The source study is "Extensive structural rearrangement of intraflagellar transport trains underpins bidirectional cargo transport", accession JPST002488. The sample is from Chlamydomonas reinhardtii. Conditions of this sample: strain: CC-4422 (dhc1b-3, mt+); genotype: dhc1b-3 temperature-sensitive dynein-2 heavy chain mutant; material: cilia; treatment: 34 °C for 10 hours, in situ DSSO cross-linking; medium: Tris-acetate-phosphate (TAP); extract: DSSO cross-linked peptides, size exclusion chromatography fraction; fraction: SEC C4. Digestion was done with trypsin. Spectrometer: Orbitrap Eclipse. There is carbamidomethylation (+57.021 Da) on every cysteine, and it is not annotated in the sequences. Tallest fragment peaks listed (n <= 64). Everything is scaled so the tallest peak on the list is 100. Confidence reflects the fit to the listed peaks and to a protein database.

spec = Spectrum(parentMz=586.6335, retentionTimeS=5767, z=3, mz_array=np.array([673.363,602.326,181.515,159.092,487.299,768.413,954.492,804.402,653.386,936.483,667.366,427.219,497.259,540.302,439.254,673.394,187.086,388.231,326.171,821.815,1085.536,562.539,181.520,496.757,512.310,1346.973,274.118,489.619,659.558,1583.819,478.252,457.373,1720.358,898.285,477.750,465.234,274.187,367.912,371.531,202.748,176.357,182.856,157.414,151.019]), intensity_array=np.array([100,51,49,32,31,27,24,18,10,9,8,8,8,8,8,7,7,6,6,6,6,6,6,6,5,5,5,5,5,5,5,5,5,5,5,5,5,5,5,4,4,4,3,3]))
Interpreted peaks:
y2 274.19
y3 388.23
y4 487.30
y5 602.33
y6 673.36
y7 804.40
b4 427.22
b5 540.30
b6 653.39
b7 768.41
b8 954.49
b9 1085.54
b8-H2O 936.48
a5 512.31
internal PLD 326.17
internal PLDL 439.25
internal PLDLLD 667.37
immonium W 159.09
Matches:
#1 TPLDLLDWMADVNVR, very high
Modifications: none | Chemical formula: C78H124N20O24S | Cleavages seen: 10 of 14 | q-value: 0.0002 | Protein match: Heterokaryon incompatibility domain-containing protein (CHLRE_05g245700v5, A0A2K3DS63) | Neutral mass: 1756.879 Da | Residues whose order the peaks leave open: T1-D4, V14-R15